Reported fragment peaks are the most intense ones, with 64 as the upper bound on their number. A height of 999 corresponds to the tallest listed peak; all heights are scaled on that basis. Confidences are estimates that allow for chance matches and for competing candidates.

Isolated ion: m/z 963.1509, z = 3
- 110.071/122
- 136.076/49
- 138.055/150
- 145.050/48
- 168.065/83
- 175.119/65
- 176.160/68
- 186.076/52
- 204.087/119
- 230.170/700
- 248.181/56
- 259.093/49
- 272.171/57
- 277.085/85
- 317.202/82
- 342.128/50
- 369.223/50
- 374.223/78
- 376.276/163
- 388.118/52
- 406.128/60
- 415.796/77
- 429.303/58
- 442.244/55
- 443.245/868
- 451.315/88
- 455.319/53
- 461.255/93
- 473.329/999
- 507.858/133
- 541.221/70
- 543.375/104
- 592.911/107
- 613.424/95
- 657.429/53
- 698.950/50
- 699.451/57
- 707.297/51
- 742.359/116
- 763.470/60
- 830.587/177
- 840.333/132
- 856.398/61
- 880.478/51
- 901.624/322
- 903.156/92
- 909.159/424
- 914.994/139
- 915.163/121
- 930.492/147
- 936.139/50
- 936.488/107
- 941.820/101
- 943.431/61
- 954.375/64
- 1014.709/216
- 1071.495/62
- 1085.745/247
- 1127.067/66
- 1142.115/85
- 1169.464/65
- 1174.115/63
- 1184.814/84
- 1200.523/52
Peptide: (tmt)-SGS(ph)PSDNSGAEEM(ox)EVALAK(tmt)PK(tmt) (98%)
Modified residues: a TMT 6/10/11-plex tag on the N-terminus, phosphorylation on S3, oxidation on M13, a TMT 6/10/11-plex tag on K19 and a TMT 6/10/11-plex tag on K21
Molecular formula: C110[13C]12H203N27[15N]3O45PS
Calculated monoisotopic mass: 2886.4291 Da
Error: +0.6 ppm
Species: Rattus norvegicus
Order not shown by the fragments: P4-D6, S8-A10, E11-M13
Fragment matches: 230.170 (whole tag); 259.093 (internal EE); 277.085 (internal EM(ox)); 317.202 (b1); 374.223 (b2); 376.276 (y1); 388.118 (internal EEM(ox)-H2O); 406.128 (internal EEM(ox)); 415.796 (y3²⁺); 429.303 (internal AK(tmt)); 443.245 (b3-H3PO4); 451.315 (y4²⁺); 455.319 (y2-H2O); 473.329 (y2); 507.858 (y5²⁺); 541.221 (b3); 543.375 (y6²⁺); 592.911 (y7²⁺); 613.424 (internal ALAK(tmt)); 657.429 (y8²⁺); 707.297 (b5-H2O); 742.359 (b6-H3PO4); 830.587 (y3); 840.333 (b6); 856.398 (b7-H3PO4); 901.624 (y4); 930.492 (precursor-H3PO4³⁺); 941.820 (precursor-CH4SO³⁺); 943.431 (b8-H3PO4); 954.375 (b7); 1014.709 (y5); 1071.495 (b10-H3PO4); 1085.745 (y6); 1142.115 (y18-CH4SO²⁺); 1169.464 (b10); 1174.115 (y18²⁺); 1184.814 (y7); 1200.523 (b11-H3PO4)

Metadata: Sample source (organism): Rattus norvegicus. Cleavage enzyme: trypsin. Instrument used: LTQ Orbitrap Elite.